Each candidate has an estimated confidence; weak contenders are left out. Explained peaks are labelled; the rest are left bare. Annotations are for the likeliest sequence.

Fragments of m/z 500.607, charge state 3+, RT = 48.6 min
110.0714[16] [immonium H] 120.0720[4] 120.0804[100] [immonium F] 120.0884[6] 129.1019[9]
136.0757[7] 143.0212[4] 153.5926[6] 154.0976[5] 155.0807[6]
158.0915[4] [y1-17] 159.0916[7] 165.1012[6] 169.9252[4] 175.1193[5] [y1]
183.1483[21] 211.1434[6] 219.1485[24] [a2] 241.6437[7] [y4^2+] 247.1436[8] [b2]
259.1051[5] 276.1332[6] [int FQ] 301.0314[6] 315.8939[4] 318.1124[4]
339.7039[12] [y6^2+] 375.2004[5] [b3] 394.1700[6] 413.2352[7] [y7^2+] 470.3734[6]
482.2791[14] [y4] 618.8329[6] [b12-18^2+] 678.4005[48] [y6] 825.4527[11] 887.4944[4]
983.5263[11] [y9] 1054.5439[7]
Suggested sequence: VFQAAGTFPVHVAR (secure)
PTMs: none; Elemental formula: C70H106N20O17; Backbone bonds with an ion: 7 of 13; Source protein: Uncharacterized protein (NITMOv2_4842, A0A0K2GJS9); Protein positions: 220-233; Species: Nitrospira moscoviensis; Observed mass: 1498.799 Da; Order not fixed by the main ion series: V1-F2, G6-T7, P9-V10, H11-A13

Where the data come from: Sample species: Nitrospira moscoviensis. Sample details: run type: fraction series; strain: M-1; genome: NZ_CP011801.1; material: cells; medium: NOB mineral salts medium with nitrite; setting: membrane bioreactor, steady state; extract: soluble protein fraction, high pH reversed-phase fractionated; fraction: high pH fraction 7. The enzyme used for digestion was trypsin. The instrument was Q Exactive.